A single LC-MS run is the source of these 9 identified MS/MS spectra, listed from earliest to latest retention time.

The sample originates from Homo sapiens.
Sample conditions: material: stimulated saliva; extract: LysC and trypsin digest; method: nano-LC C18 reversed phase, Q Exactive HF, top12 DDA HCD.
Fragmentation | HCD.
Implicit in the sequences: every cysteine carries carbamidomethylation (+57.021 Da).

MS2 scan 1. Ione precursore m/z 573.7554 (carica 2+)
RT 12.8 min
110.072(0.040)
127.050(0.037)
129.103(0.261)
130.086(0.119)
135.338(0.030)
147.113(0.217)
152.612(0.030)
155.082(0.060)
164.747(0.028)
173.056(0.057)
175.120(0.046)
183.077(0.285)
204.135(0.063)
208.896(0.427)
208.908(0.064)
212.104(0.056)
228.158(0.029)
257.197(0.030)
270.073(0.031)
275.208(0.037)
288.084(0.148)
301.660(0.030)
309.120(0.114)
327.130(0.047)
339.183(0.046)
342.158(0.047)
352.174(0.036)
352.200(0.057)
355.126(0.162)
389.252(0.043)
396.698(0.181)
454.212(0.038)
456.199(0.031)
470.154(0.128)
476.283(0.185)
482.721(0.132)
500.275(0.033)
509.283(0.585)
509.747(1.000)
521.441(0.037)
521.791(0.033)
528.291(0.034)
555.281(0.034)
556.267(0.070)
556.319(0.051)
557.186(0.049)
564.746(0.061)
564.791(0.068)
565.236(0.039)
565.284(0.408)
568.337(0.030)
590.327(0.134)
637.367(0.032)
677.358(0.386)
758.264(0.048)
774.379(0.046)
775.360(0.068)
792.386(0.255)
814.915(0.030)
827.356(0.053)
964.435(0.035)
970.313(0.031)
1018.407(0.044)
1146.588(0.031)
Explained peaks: 147.113 (y1), 275.208 (y2), 389.252 (y3), 476.283 (y4), 590.327 (y5), 677.358 (y6), 339.183 (y6 2+), 792.386 (y7), 396.698 (y7 2+), 454.212 (y8 2+), 964.435 (y9), 482.721 (y9 2+), 183.077 (b2), 355.126 (b4), 470.154 (b5), 557.186 (b6), 758.264 (b8), 129.103 (y1-H2O), 130.086 (y1-NH3), 257.197 (y2-H2O), 774.379 (y7-H2O), 775.360 (y7-NH3), 155.082 (a2), 212.104 (a3), 327.130 (a4), 564.746 (precursor-H2O 2+), 288.084 (int. GDD)
Suggested sequence: (pyro)-QAGDDSNSNKK
Reliability: confident, 99%
Other contenders: n/a
Error: +1.2 ppm

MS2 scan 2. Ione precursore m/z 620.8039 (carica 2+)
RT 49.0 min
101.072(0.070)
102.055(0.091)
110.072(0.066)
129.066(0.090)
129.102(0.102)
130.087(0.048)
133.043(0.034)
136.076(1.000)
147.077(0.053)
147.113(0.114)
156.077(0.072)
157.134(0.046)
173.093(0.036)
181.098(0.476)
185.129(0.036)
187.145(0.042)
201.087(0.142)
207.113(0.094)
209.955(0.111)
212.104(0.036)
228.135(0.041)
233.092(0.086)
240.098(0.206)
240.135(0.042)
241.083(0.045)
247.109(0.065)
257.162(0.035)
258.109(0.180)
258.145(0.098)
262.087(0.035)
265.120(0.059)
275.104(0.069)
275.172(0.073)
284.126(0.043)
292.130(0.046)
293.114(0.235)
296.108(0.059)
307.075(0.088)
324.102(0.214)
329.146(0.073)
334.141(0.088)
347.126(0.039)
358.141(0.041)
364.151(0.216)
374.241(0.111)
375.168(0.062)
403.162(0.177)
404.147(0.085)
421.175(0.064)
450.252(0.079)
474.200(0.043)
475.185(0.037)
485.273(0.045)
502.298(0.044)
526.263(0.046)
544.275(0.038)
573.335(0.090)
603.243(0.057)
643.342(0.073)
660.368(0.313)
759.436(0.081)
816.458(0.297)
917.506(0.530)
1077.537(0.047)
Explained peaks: 147.113 (y1), 275.172 (y2), 374.241 (y3), 502.298 (y4), 573.335 (y5), 660.368 (y6), 759.436 (y7), 816.458 (y8), 917.506 (y9), 1077.537 (y10), 324.102 (b2), 129.102 (y1-H2O), 130.087 (y1-NH3), 257.162 (y2-H2O), 258.145 (y2-NH3), 485.273 (y4-NH3), 643.342 (y6-NH3), 450.252 (y9-H2O 2+), 296.108 (a2), 228.135 (int. QV), 262.087 (int. CT), 101.072 (imm(Q)), 133.043 (imm(C(cam))), 136.076 (imm(Y))
Suggested sequence: YCTGVSAQVQK
Reliability: confident, 99%
Other contenders: n/a
Error: +1.2 ppm

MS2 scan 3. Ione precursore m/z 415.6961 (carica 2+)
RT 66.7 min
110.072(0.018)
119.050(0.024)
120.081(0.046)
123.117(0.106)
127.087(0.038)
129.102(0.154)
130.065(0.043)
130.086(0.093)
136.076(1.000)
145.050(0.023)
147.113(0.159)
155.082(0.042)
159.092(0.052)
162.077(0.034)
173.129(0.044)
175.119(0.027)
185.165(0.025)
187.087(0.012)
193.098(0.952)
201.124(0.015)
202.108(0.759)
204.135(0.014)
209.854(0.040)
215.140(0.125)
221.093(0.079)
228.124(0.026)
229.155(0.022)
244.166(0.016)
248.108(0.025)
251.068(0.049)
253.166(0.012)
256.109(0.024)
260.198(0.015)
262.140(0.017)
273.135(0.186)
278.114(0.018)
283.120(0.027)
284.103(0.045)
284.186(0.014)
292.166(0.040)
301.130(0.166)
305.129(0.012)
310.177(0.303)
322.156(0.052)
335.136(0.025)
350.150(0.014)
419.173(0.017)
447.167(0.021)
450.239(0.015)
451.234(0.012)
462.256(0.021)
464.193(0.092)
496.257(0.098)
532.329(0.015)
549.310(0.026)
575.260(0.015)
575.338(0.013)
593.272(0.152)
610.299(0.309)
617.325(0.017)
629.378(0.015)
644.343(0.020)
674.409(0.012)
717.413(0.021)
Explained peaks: 147.113 (y1), 310.177 (y2), 496.257 (y3), 610.299 (y4), 221.093 (b2), 335.136 (b3), 129.102 (y1-H2O), 130.086 (y1-NH3), 292.166 (y2-H2O), 593.272 (y4-NH3), 193.098 (a2), 273.135 (int. NW-CO), 278.114 (int. YN), 301.130 (int. NW), 322.156 (int. WY-CO), 350.150 (int. WY), 464.193 (int. YNW), 136.076 (imm(Y)), 159.092 (imm(W))
Suggested sequence: GYNWYK
Reliability: probable, 85%
Other contenders: none of these (unlikely, 15%)
Error: +2.1 ppm

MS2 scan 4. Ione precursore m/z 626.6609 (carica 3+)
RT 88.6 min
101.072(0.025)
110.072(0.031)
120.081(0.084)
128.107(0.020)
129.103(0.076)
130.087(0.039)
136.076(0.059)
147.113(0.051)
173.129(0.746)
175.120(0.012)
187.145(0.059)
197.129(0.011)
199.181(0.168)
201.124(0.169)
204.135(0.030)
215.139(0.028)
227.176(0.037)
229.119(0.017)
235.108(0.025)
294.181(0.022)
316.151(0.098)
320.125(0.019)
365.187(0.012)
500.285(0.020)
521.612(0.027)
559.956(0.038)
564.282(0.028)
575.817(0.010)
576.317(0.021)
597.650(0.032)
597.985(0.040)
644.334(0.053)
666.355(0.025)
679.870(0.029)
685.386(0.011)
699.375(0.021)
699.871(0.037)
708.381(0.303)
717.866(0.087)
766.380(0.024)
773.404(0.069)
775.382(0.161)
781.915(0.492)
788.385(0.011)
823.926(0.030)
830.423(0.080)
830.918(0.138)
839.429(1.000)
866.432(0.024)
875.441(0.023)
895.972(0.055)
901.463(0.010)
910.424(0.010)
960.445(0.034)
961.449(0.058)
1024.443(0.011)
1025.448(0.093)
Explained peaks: 147.113 (y1), 204.135 (y2), 679.870 (y11 2+), 708.381 (y12 2+), 781.915 (y13 2+), 521.612 (y13 3+), 839.429 (y14 2+), 559.956 (y14 3+), 895.972 (y15 2+), 597.650 (y15 3+), 201.124 (b2), 316.151 (b3), 788.385 (b13 2+), 866.432 (b15 2+), 129.103 (y1-H2O), 130.087 (y1-NH3), 699.375 (y6-NH3), 699.871 (y12-NH3 2+), 773.404 (y13-NH3 2+), 830.423 (y14-H2O 2+), 830.918 (y14-NH3 2+), 173.129 (a2), 229.119 (int. LD), 320.125 (int. DFG), 101.072 (imm(Q)), 120.081 (imm(F)), 597.985 (y15 3+ 13C)
Suggested sequence: SLDFGLVCRNREQVGK
Reliability: confident, 99%
Other contenders: n/a
Error: +1.7 ppm

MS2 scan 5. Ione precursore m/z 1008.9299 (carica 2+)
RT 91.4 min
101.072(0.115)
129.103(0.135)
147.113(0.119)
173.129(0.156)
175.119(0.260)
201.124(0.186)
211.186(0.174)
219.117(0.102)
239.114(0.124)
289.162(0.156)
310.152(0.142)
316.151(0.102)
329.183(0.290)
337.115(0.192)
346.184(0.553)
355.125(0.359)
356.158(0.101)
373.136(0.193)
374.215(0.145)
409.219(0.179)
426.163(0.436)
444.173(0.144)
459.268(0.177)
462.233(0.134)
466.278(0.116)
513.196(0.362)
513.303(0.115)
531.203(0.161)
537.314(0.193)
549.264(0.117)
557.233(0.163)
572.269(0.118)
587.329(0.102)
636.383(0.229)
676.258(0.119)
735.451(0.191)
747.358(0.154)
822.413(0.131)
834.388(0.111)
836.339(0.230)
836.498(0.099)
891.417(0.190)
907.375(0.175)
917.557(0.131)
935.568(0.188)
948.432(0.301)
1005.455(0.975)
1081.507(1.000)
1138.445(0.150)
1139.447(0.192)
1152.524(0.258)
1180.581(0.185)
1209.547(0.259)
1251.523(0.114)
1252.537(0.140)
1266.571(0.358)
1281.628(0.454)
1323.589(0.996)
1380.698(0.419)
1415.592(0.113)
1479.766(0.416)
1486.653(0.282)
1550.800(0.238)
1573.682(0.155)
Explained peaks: 175.119 (y1), 289.162 (y3), 346.184 (y4), 459.268 (y5), 587.329 (y6), 747.358 (y7), 834.388 (y8), 891.417 (y9), 948.432 (y10), 1005.455 (y11), 1152.524 (y12), 1209.547 (y13), 1266.571 (y14), 1323.589 (y15), 1486.653 (y16), 1573.682 (y17), 373.136 (b4), 444.173 (b5), 531.203 (b6), 355.125 (b4-H2O), 426.163 (b5-H2O), 513.196 (b6-H2O), 676.258 (b7-H2O), 101.072 (imm(Q))
Suggested sequence: (pyro)-QSSSASYGGGFGGGSCQLGGGR
Reliability: confident, 99%
Other contenders: n/a
Error: +3.0 ppm

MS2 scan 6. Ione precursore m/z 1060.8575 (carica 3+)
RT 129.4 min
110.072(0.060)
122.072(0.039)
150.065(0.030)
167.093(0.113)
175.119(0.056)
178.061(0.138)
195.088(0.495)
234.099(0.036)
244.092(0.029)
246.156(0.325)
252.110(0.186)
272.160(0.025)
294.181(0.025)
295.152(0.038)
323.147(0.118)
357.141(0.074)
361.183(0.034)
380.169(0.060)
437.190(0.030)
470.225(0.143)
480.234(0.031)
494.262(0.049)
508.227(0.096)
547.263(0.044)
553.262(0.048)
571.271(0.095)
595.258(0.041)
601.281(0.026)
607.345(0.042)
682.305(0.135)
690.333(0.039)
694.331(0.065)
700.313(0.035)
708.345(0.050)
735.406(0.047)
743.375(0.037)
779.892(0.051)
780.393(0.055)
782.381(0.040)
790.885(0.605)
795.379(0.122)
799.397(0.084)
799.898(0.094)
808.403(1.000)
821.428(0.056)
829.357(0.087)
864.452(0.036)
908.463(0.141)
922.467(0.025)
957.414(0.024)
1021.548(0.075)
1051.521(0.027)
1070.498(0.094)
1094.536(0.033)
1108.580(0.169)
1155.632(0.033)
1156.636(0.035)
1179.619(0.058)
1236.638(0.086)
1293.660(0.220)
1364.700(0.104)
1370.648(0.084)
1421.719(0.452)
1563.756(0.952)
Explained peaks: 175.119 (y1), 246.156 (y2), 361.183 (y3), 547.263 (y4), 694.331 (y5), 795.379 (y6), 908.463 (y7), 1021.548 (y8), 1108.580 (y9), 1179.619 (y10), 1236.638 (y11), 1293.660 (y12), 1364.700 (y13), 1421.719 (y14), 779.892 (y15 2+), 808.403 (y16 2+), 799.397 (y16-H2O 2+), 167.093 (int. GH-CO), 195.088 (int. GH), 252.110 (int. NH), 272.160 (int. ASI), 323.147 (int. GHGA), 110.072 (imm(H)), 780.393 (y15 2+ 13C), 799.898 (y16-H2O 2+ 13C)
Suggested sequence: RALVFVDNHDNQRGHGAGGASILTFWDAR
Reliability: probable, 90%
Other contenders: n/a
Error: -8.0 ppm

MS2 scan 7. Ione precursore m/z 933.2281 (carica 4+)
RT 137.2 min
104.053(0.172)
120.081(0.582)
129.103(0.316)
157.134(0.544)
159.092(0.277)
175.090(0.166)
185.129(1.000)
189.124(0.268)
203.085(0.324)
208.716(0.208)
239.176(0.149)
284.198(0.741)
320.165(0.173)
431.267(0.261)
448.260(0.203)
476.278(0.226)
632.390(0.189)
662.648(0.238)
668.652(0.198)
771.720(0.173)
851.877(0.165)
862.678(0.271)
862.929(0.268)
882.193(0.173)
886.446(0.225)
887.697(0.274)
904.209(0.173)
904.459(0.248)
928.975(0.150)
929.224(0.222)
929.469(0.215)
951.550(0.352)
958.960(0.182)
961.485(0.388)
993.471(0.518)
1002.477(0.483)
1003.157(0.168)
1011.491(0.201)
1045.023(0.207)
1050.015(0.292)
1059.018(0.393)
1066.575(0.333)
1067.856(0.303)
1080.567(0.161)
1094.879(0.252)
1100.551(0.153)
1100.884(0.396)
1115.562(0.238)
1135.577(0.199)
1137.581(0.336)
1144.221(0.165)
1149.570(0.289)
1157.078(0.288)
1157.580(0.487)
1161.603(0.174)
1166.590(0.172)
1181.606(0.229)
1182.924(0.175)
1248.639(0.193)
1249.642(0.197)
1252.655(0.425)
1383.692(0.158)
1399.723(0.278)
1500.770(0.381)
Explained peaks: 189.124 (y2), 320.165 (y3), 448.260 (y4), 951.550 (y8), 476.278 (y8 2+), 1066.575 (y9), 1252.655 (y10), 1399.723 (y11), 1500.770 (y12), 1100.551 (y30 3+), 1149.570 (y31 3+), 185.129 (b2), 284.198 (b3), 431.267 (b4), 1011.491 (b9), 958.960 (b19 2+), 1002.477 (b20 2+), 668.652 (b20 3+), 1059.018 (b21 2+), 1115.562 (b22 2+), 1094.879 (b30 3+), 1137.581 (b31 3+), 1050.015 (b21-H2O 2+), 1157.078 (b23-H2O 2+), 1157.580 (b23-NH3 2+), 157.134 (a2), 928.975 (precursor-NH3 4+), 175.090 (int. MA-CO), 203.085 (int. MA), 104.053 (imm(M)), 120.081 (imm(F)), 159.092 (imm(W)), 929.224 (precursor-NH3 4+ 13C), 929.469 (precursor-NH3 4+ 13C2), 1100.884 (y30 3+ 13C)
Suggested sequence: ALVFVDNHDNQRGHGAGGASILTFWDARLYKMAV
Reliability: probable, 90%
Other contenders: n/a
Error: +5.3 ppm

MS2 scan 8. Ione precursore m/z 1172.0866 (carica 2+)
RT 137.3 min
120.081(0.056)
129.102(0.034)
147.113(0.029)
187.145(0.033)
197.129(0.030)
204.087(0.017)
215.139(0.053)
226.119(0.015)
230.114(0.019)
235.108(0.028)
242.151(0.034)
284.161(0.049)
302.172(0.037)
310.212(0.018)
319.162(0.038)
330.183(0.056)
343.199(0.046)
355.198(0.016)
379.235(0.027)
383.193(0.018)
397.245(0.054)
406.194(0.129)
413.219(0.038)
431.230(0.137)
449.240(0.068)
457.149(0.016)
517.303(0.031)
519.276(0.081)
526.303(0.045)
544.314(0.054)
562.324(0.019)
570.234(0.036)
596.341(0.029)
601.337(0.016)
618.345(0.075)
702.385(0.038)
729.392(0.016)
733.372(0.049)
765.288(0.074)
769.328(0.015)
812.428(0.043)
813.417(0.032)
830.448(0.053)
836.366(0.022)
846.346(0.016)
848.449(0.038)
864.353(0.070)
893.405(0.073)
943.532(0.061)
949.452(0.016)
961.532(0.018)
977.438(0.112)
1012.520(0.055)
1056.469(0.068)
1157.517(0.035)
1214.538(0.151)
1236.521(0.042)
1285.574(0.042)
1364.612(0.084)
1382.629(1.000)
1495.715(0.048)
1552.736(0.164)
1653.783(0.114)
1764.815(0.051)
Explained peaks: 147.113 (y1), 319.162 (y3), 406.194 (y4), 519.276 (y5), 618.345 (y6), 733.372 (y7), 893.405 (y8), 1056.469 (y9), 1157.517 (y10), 1214.538 (y11), 1285.574 (y12), 1382.629 (y13), 1495.715 (y14), 1552.736 (y15), 1653.783 (y16), 235.108 (b2), 449.240 (b4), 562.324 (b5), 848.449 (b8), 961.532 (b9), 129.102 (y1-H2O), 1364.612 (y13-H2O), 1764.815 (y17-NH3), 330.183 (b3-H2O), 431.230 (b4-H2O), 544.314 (b5-H2O), 830.448 (b8-H2O), 943.532 (b9-H2O), 187.145 (int. LT-CO), 197.129 (int. LT-H2O), 215.139 (int. LT), 226.119 (int. PAG), 230.114 (int. QT), 242.151 (int. LQ), 284.161 (int. SLT-H2O), 302.172 (int. SLT), 343.199 (int. TLQ), 120.081 (imm(F))
Suggested sequence: FSLTLQTGLPAGTYCDVISGDK
Reliability: confident, 99%
Other contenders: n/a
Error: +5.2 ppm

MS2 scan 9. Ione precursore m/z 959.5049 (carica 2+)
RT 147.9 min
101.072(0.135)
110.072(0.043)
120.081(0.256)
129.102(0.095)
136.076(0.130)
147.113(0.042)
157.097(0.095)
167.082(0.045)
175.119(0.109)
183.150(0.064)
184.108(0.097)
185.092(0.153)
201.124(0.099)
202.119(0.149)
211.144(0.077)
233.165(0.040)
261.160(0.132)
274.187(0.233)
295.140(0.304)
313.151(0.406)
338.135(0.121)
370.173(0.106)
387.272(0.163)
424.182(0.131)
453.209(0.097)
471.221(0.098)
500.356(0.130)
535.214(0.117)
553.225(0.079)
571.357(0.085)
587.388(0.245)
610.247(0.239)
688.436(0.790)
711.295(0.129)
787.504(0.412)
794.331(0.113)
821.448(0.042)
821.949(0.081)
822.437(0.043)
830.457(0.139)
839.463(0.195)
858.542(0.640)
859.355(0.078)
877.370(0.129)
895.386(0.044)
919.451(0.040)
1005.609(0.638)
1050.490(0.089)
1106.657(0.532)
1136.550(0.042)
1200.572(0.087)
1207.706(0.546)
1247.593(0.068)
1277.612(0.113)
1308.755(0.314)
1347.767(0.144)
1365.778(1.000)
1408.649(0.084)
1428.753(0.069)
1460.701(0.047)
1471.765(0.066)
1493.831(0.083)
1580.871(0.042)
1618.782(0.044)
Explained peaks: 274.187 (y2), 387.272 (y3), 500.356 (y4), 587.388 (y5), 688.436 (y6), 787.504 (y7), 858.542 (y8), 1005.609 (y9), 1106.657 (y10), 1207.706 (y11), 1308.755 (y12), 1365.778 (y13), 1493.831 (y14), 1580.871 (y15), 839.463 (y16 2+), 338.135 (b3), 553.225 (b5), 610.247 (b6), 711.295 (b7), 1347.767 (y13-H2O), 830.457 (y16-H2O 2+), 535.214 (b5-H2O), 794.331 (b8-H2O), 895.386 (b9-H2O), 157.097 (int. PS-CO), 167.082 (int. PS-H2O), 185.092 (int. PS), 201.124 (int. VT), 295.140 (int. PSQ-H2O), 313.151 (int. PSQ), 370.173 (int. PSQG), 471.221 (int. PSQGT), 101.072 (imm(Q)), 120.081 (imm(F))
Suggested sequence: (pyro)-QEPSQGTTTFAVTSILRV
Reliability: confident, 99%
Other contenders: n/a
Error: +5.7 ppm